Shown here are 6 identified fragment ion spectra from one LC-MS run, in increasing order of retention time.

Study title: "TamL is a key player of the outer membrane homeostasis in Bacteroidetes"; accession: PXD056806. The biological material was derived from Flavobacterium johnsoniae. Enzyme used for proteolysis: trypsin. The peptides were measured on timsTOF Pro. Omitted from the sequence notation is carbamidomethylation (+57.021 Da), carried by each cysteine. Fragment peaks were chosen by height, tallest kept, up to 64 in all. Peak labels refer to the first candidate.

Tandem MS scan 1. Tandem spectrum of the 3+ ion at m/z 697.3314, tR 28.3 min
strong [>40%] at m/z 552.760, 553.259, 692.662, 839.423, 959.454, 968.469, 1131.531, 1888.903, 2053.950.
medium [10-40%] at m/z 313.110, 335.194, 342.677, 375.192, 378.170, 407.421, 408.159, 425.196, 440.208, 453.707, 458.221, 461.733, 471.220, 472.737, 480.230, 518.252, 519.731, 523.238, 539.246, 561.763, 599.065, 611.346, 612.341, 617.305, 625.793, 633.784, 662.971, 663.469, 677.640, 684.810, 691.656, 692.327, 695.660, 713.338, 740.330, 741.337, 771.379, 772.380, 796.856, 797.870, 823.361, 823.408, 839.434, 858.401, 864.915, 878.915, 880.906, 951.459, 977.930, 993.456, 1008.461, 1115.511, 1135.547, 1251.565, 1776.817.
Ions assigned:
y3 335.194
y5 611.346
y7 839.423
y8 968.469
y9 1131.531
y16 1888.903
b7 771.379
b8 858.401
b9 959.454
b9^2+ 480.230
b10^2+ 561.763
b11 1251.565
b13^2+ 740.330
b14^2+ 796.856
y8-NH3 951.459
y17-NH3^2+ 993.456
b9-H2O^2+ 471.220
b10-H2O^2+ 552.760
b10-NH3^2+ 553.259
precursor-NH3^3+ 691.656
Interpretation: SNLDRGQSTYENNLYSTK
Est. probability: 0.99
Other candidates: none in contention
Modifications: none | Molecular formula: C87H136N26O34 | Backbone bonds with an ion: 9 of 17

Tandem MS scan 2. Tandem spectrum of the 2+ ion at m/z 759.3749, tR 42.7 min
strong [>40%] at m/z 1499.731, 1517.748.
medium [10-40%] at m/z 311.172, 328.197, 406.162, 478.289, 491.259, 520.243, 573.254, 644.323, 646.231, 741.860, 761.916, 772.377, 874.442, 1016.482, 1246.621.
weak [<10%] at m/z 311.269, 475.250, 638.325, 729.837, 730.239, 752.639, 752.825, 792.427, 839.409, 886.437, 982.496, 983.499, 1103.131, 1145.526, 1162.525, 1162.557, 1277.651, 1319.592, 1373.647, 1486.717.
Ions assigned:
y5 644.323
y6 772.377
y9 1162.557
y10^2+ 638.325
b7 874.442
y9-NH3 1145.526
a3 328.197
precursor 1517.748
Interpretation: QNIYNIQWSHSK
Est. probability: 0.90
Other candidates: none in contention
Modifications: none | Molecular formula: C68H100N20O20 | Backbone bonds with an ion: 4 of 11

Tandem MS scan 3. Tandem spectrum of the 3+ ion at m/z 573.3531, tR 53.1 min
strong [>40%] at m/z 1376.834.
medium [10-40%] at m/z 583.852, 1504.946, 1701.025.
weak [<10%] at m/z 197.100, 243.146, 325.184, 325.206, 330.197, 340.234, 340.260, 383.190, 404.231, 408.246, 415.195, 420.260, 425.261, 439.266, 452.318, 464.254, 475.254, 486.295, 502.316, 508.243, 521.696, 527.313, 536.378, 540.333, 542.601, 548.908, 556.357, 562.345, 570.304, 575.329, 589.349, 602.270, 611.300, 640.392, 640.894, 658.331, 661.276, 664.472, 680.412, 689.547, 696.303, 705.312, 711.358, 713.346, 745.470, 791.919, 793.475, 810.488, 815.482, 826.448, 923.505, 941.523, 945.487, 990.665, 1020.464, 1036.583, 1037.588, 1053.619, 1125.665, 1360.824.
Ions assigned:
y9 1053.619
y9^2+ 527.313
y10^2+ 583.852
y11^2+ 640.392
y12 1376.834
y13 1504.946
y13^3+ 502.316
y14^3+ 540.333
b4 439.266
b9 990.665
y6-NH3 711.358
y8-NH3 923.505
y9-NH3 1036.583
y10-NH3^2+ 575.329
y12-NH3^2+ 680.412
b3-NH3 325.184
internal-NK 243.146
internal-IIL 340.260
internal-PIILV 536.378
y9-NH3 isotope 1037.588
Interpretation: VNKPIILVLNEGRPR
Est. probability: 0.90
Other candidates: none in contention
Modifications: none | Molecular formula: C77H136N24O20 | Backbone bonds with an ion: 7 of 14

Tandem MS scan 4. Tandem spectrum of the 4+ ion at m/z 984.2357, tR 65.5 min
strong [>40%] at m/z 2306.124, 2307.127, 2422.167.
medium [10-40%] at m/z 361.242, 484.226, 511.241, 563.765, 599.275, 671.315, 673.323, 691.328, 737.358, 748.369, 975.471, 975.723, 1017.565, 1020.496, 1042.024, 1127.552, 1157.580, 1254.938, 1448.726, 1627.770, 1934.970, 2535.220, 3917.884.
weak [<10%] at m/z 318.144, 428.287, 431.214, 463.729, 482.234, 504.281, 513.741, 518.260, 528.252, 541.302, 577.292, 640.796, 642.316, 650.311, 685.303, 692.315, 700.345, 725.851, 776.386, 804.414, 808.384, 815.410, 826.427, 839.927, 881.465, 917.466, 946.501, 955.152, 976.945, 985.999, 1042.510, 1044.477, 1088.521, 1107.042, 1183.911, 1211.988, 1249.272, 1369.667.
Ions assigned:
y4 504.281
y15^2+ 804.414
y16^2+ 839.927
y19 1934.970
y21^3+ 737.358
y22 2307.127
y23 2422.167
y24 2535.220
b10^2+ 528.252
b11^2+ 563.765
b12^2+ 599.275
b14^2+ 700.345
b16 1627.770
b13-H2O^2+ 640.796
b14-H2O^2+ 691.328
b15-NH3^2+ 748.369
internal-TTLD 431.214
Interpretation: ATTNNNRPDAAATTLDPQFANAAGGDFTLGNQTLKDNK
Est. probability: 0.90
Other candidates: none in contention
Modifications: none | Molecular formula: C165H261N51O61 | Backbone bonds with an ion: 11 of 37

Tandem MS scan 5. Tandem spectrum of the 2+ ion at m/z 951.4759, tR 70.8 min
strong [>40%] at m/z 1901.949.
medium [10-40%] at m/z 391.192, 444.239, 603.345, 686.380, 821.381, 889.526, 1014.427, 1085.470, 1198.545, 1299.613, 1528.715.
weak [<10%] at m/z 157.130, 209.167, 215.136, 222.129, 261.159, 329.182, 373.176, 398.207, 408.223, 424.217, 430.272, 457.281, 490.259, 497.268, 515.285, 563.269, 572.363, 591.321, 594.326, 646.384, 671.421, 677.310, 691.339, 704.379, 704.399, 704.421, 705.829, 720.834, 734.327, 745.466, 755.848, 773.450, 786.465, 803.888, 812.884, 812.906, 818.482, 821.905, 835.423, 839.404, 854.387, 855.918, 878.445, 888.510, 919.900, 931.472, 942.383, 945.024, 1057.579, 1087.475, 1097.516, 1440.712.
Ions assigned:
y3 391.192
y5 563.269
y6 691.339
y7 854.387
y8 1014.427
y9 1085.470
y10 1198.545
y11 1299.613
y13 1528.715
b2 261.159
b5 603.345
b6 704.399
b8 888.510
b12 1440.712
y3-H2O 373.176
y12-NH3^2+ 705.829
y13-H2O^2+ 755.848
y14-NH3^2+ 812.884
b4-H2O 457.281
b6-H2O 686.380
Interpretation: FLITQTIACYQTASER
Est. probability: 0.99
Other candidates: none in contention
Modifications: only the fixed ones | Molecular formula: C83H132N22O27S | Backbone bonds with an ion: 11 of 15

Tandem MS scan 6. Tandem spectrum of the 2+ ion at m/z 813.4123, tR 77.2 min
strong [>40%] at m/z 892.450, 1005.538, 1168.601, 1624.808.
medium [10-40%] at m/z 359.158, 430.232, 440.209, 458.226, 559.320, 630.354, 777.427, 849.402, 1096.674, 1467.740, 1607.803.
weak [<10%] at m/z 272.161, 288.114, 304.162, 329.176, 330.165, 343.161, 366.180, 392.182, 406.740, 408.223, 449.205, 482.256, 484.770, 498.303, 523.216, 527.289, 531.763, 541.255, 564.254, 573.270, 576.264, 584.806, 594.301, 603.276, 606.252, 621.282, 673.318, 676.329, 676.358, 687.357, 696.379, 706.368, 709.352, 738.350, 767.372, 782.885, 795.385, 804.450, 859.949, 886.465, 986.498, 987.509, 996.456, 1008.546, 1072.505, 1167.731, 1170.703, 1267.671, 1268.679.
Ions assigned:
y2 304.162
y5 559.320
y6 630.354
y7 777.427
y8 892.450
y9 1005.538
y10 1168.601
y10^2+ 584.806
y11 1267.671
y13 1467.740
b3 288.114
b4 359.158
b5 458.226
b6 621.282
b8 849.402
b9 996.456
y9-H2O 987.509
b5-H2O 440.209
b6-H2O 603.276
a5 430.232
internal-YLD 392.182
y11 isotope 1268.679
Interpretation: TGEAVYLDFAAAIER
Est. probability: 0.99
Other candidates: none in contention
Modifications: none | Molecular formula: C73H112N18O24 | Backbone bonds with an ion: 10 of 14